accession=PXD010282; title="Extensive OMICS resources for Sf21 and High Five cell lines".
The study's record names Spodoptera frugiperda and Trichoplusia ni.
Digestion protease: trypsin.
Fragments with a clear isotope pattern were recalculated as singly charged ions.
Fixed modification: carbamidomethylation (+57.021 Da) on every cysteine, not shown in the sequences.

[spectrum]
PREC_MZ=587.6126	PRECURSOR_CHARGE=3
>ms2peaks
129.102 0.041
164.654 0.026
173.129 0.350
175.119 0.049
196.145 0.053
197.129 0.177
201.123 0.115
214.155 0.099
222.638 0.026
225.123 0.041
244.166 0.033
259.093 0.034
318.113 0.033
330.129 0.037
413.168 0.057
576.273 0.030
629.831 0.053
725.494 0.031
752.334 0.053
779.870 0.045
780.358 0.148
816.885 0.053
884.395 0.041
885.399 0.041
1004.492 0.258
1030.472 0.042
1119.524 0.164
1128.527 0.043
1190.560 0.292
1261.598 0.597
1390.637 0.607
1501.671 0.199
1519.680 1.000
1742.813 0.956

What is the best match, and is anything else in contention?
QLEEAADALREECAR
Confidence: high, 99%
Could also be: none close

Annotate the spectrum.
y1 (175.119) | y8 (1004.492) | y9 (1119.524) | y10 (1190.560) | y11 (1261.598) | y12 (1390.637) | y13 (1519.680) | y14++ (816.885) | y13-H2O (1501.671) | b2-NH3 (225.123) | a2 (214.155) | int. EE (259.093) | int. EEA (330.129)

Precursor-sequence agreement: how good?
Error in ppm: 0.0 (calculated m/z 587.6126).